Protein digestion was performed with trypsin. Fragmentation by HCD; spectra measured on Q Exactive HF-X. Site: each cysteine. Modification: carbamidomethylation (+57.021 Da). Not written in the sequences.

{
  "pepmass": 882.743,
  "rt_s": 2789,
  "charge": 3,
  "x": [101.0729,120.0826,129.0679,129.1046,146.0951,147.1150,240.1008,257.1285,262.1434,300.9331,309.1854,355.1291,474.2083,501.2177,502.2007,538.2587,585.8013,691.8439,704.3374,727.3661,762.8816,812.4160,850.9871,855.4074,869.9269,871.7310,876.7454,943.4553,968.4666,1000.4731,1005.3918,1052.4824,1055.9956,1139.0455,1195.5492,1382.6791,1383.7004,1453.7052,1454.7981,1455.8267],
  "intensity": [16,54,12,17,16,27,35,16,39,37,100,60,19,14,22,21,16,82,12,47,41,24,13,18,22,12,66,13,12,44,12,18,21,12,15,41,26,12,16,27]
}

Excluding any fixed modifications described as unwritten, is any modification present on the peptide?
Yes, the peptide has oxidation on M7.

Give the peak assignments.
{"a1": 101.0729, "imm F": 120.0826, "y1-H2O": 129.1046, "y1": 147.1150, "b2-NH3": 240.1008, "b2": 257.1285, "y2": 262.1434, "b3-NH3": 355.1291, "b4-H2O": 501.2177, "b4-NH3": 502.2007, "y4": 538.2587, "y9 2+": 585.8013, "y11 2+": 691.8439, "y12 2+": 727.3661, "y13 2+": 762.8816, "y14 2+": 812.4160, "y15 2+": 869.9269, "precursor-H2O 3+": 876.7454, "y16 2+": 943.4553, "y17-CH4SO 2+": 968.4666, "y17 2+": 1000.4731, "b8-H2O": 1005.3918, "y18-NH3 2+": 1055.9956, "y20 2+": 1195.5492, "y11": 1382.6791, "y12": 1453.7052}

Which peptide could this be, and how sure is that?
QQDFQNM[+15.9949]DVAAPDYDRVVFEDK
Chance of being right: 99%

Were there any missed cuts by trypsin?
Uncut after R16; total 1.